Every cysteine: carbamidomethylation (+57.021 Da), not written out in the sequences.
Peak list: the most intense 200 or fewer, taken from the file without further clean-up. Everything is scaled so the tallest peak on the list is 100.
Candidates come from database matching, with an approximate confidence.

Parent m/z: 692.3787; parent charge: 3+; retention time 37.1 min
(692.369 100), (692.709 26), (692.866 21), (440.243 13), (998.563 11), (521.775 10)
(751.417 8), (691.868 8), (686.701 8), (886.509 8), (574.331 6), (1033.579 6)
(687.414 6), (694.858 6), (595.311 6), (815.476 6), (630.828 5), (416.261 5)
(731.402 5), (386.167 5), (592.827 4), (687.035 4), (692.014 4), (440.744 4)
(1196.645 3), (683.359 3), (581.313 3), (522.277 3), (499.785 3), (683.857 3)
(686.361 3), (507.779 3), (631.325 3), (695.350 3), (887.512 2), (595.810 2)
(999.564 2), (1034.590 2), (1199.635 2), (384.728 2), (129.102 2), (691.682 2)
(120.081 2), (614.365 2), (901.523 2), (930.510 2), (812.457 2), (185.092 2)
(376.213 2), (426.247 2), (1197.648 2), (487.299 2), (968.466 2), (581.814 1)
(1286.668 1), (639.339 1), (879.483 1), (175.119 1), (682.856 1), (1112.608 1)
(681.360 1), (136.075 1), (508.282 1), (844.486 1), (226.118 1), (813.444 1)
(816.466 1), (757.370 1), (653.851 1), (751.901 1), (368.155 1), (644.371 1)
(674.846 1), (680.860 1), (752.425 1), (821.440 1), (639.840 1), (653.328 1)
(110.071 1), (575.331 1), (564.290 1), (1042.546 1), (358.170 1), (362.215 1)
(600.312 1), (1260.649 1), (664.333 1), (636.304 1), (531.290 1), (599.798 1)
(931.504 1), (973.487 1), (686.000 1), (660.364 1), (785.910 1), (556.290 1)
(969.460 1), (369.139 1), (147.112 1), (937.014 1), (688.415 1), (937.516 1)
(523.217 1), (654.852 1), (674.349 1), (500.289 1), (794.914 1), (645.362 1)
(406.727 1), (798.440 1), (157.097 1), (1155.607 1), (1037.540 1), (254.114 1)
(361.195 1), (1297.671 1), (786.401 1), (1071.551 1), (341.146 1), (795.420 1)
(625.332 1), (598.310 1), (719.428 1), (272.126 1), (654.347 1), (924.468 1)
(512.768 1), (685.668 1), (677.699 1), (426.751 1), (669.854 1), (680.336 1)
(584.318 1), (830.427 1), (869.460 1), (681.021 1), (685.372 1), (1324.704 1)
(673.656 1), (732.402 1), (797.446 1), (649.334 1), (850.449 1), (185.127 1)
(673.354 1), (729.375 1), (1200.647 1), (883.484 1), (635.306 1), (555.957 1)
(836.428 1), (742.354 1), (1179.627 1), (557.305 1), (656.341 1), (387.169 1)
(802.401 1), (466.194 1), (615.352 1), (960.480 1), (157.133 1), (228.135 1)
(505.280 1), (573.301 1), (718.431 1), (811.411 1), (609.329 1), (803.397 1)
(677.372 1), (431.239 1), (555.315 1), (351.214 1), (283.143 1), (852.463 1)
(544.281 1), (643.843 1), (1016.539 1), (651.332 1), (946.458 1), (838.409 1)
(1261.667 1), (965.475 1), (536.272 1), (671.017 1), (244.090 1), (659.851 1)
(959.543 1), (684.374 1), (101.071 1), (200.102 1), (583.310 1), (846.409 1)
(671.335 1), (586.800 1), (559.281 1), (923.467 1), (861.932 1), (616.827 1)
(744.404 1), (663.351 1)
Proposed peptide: TTARIAHQYFAQLSALQR, probability 99%
Modified residues: none | Formula: C92H147N29O26 | Calculated mass: 2074.1072 Da | Precursor mass error: +3.4 ppm | Explained intensity: 33% | Backbone bonds with an ion: 12 of 17 | Precursor neutral mass: 2074.114 Da | Order not fixed by the main ion series: A3-A6, L16-Q17
What each peak is:
440.243: b8++
521.775: b9++
751.417: b7
686.701: prec-NH3+++
886.509: y8
574.331: y5
1033.579: y9
687.414: y6
694.858: b12++
595.311: b10++
815.476: y7
630.828: b11++
416.261: y3
687.035: prec-NH3+++ isotope
440.744: b8++ isotope
1196.645: y10
522.277: b9++ isotope
631.325: b11++ isotope
887.512: y8 isotope
595.810: b10++ isotope
1034.590: y9 isotope
120.081: immonium F
614.365: b6
185.092: b2-H2O
376.213: b7++
1197.648: y10 isotope
487.299: y4
879.483: b8
175.119: y1
136.075: immonium Y
653.851: y11-H2O++
752.425: b7 isotope
110.071: immonium H
575.331: y5 isotope
1042.546: b9
1260.649: b11
785.910: b14-H2O++
937.014: y16++
688.415: y6 isotope
937.516: y16++ isotope
654.852: y11-H2O++ 2nd isotope
794.914: b14++
798.440: y7-NH3
786.401: b14-NH3++
795.420: b14++ isotope
654.347: y11-H2O++ isotope
512.768: b9-H2O++
830.427: b15++
1324.704: y11
185.127: int. IA
1179.627: y10-NH3
557.305: y5-NH3
157.133: int. IA-CO
431.239: b8-H2O++
101.071: immonium Q
200.102: int. AQ
586.800: b10-NH3++

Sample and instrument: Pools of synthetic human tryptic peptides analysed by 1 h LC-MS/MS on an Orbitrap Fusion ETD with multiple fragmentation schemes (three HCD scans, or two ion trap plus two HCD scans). Sample details: run type: standard. Ions fragmented via HCD. Origin: chemical peptide synthesis.